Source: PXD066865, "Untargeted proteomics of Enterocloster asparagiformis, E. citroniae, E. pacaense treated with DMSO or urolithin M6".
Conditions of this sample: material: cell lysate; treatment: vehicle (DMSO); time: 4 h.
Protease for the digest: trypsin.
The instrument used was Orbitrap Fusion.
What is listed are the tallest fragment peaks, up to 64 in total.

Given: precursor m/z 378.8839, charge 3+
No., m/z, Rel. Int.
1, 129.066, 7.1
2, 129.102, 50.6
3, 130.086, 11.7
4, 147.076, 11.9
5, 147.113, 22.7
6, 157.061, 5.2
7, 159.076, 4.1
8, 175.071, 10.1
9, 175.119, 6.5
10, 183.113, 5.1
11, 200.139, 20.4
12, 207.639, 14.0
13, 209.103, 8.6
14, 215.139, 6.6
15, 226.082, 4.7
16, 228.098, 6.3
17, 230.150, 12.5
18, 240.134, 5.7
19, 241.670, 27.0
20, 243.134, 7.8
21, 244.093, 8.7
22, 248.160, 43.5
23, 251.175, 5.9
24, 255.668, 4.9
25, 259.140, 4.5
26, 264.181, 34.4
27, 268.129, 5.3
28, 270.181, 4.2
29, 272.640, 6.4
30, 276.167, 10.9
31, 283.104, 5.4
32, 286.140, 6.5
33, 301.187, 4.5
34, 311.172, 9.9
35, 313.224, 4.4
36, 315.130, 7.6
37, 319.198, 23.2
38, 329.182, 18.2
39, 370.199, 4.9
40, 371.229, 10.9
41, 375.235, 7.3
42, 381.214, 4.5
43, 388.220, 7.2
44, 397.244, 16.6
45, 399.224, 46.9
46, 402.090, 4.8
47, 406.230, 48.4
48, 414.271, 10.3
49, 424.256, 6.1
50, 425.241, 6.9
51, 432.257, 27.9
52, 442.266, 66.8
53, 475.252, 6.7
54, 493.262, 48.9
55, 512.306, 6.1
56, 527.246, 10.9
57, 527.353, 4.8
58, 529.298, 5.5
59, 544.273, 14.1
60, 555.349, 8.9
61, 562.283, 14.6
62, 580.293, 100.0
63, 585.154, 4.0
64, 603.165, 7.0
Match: AKELISSSATK
Certainty: 99%
Not ruled out: -
Modifications: none; Formula: C48H87N13O18; Theoretical neutral mass: 1133.6292 Da; Precursor mass error: +0.6 ppm; Backbone bonds with an ion: 9 of 10; From protein: Aminoglycoside phosphotransferase family protein (WMQ36_26795, A0ABV1DDW3); Species: Enterocloster hominis; Measured neutral mass: 1133.630 Da; Residues whose order the peaks leave open: A1-K2
Peak assignments: 147.113 y1, 248.160 y2, 319.198 y3, 406.230 y4, 493.262 y5, 580.293 y6, 200.139 b2, 329.182 b3, 442.266 b4, 555.349 b5, 129.102 y1-H2O, 130.086 y1-NH3, 230.150 y2-H2O, 388.220 y4-H2O, 475.252 y5-H2O, 562.283 y6-H2O, 183.113 b2-NH3, 311.172 b3-H2O, 424.256 b4-H2O, 425.241 b4-NH3, 301.187 a3, 414.271 a4, 527.353 a5, 147.076 int. SS-CO, 157.061 int. SS-H2O, 159.076 int. SA, 175.071 int. SS, 215.139 int. EL-CO, 243.134 int. EL, 371.229 int. KEL